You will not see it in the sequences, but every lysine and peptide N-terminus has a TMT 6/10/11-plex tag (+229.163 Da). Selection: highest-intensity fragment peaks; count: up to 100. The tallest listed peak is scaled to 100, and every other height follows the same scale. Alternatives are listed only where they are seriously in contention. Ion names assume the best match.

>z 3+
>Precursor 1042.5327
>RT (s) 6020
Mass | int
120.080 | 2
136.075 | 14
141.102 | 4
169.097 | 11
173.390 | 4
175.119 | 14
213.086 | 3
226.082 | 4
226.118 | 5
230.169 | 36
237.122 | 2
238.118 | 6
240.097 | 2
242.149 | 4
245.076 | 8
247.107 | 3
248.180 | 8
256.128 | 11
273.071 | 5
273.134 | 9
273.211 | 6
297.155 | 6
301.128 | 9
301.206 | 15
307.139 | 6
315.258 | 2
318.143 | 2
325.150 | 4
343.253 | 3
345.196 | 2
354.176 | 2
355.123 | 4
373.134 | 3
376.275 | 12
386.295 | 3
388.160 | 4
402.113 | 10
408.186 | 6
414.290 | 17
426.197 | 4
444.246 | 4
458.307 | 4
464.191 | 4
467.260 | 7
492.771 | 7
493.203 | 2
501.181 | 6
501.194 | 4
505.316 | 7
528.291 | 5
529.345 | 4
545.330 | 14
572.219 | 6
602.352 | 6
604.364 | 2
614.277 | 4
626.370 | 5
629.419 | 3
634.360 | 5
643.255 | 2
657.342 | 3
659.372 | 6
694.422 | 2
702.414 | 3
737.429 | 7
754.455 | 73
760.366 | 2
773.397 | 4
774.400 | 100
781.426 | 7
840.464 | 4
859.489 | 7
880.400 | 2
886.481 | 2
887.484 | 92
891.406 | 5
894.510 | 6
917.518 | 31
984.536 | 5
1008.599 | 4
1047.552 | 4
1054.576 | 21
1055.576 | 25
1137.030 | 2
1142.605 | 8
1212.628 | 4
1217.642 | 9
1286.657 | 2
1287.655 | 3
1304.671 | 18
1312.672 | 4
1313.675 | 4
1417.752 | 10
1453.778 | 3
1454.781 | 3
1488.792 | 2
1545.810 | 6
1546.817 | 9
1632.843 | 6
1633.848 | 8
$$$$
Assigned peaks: 175.12: y1 +R, 458.31: y4 +GLI, 529.35: y5 +A, 754.46: y7 +PQ, 917.52: y8 +Y, 1054.58: y9 +H, 1217.64: y10 +Y, 1304.67: y11 +S, 1417.75: y12 +L, 1488.79: y13 +A, 1545.81: y14 +G, 1632.84: y15 +S, 301.21: b1 +A, 414.29: b2 +L, 545.33: b3 +M, 602.35: b4 +G, 659.37: b5 +G, 774.40: b6 +D, 887.48: b7 +L, 984.54: b8 +P, 1055.58: b9 +A, 1142.61: b10 +S, 737.43: y7-NH3, 1286.66: y11-H2O, 1287.66: y11-NH3, 1312.67: b12-H2O, 273.21: a1, 386.30: a2, 859.49: a7, 141.10: internal PA-CO, 169.10: internal PA, 226.12: internal PQ, 238.12: internal PAS-H2O, 242.15: internal GAL, 256.13: internal PAS, 273.13: internal YH-CO, 297.16: internal PQA, 301.13: internal YH, 354.18: internal PQAG, 388.16: internal SYH, 464.19: internal YHY, 467.26: internal PQAGL, 136.08: immonium Y, 230.17: cleaved tag, 1313.68: b12-H2O M+1, 1546.82: y14 M+1, 1633.85: y15 M+1
Proposed peptide: ALMGGDLPASSTYSGALSYHYPQAGLIR
Est. probability: 0.99
Modifications: only the fixed ones; Formula: C137[13C]4H218N35[15N]O42S; Share of listed intensity explained: 75%; Cleavages seen: 22 of 27; Measured neutral mass: 3124.576 Da; Order not fixed by the main ion series: S11-Y13, P22-Q23, G25-I27

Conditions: Sampled organism(s): Drosophila melanogaster. Sample conditions: run type: fraction series; strain: w1118; material: thorax (skeletal muscle), male; mixed conditions: age 1 week and 8 weeks; fraction: 3. Cleaved with trypsin. The mass spectrometer used was Orbitrap Fusion, with HCD as the fragmentation method.